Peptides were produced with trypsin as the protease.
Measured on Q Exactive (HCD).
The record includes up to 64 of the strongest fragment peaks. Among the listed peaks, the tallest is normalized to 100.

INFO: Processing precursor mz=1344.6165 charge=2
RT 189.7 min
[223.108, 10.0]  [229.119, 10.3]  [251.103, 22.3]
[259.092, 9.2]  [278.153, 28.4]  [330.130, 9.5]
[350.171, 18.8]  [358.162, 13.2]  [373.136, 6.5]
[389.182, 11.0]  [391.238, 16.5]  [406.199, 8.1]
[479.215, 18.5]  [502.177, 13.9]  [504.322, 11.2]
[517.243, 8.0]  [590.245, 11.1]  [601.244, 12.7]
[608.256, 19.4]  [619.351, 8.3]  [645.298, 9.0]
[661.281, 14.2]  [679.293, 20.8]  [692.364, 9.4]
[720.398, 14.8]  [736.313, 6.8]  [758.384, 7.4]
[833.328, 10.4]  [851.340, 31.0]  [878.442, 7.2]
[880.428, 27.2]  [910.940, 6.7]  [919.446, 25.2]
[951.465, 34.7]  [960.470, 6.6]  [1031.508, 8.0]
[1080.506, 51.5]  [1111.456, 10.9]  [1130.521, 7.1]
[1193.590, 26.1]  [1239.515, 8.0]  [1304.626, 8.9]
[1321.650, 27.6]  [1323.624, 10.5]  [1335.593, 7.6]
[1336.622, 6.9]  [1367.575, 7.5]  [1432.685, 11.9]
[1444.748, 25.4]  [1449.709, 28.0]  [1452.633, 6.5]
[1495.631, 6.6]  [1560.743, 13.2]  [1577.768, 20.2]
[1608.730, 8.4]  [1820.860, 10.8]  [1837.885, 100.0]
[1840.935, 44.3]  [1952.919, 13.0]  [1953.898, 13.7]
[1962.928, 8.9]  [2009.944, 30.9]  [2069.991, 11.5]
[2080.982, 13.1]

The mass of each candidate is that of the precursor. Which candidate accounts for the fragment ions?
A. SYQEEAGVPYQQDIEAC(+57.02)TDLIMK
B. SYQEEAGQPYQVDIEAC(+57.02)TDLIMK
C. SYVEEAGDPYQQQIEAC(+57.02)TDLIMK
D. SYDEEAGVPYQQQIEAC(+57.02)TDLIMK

Candidate C: SYVEEAGDPYQQQIEAC(+57.02)TDLIMK.

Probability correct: 99%
Interpreted peaks:
y2 278.153
y3 391.238
y4 504.322
y5 619.351
y6 720.398
y7 880.428
y8 951.465
y9 1080.506
y10 1193.590
y11 1321.650
y12 1449.709
y13 1577.768
y15 1837.885
y15^2 919.446
y16 1952.919
y17 2009.944
y18 2080.982
b2 251.103
b3 350.171
b4 479.215
b5 608.256
b6 679.293
b7 736.313
b8 851.340
b10 1111.456
b11 1239.515
b12 1367.575
b13 1495.631
b14 1608.730
y11-17 1304.626
y12-17 1432.685
y13-17 1560.743
y15-17 1820.860
y15-17^2 910.940
b5-18 590.245
b6-18 661.281
b8-18 833.328
a2 223.108
internal-VE 229.119
internal-EE 259.092
internal-EEA 330.130
internal-VEE 358.162
internal-EAGD 373.136
internal-PYQ 389.182
internal-PYQQ 517.243
internal-PYQQQ 645.298
internal-PYQQQI 758.384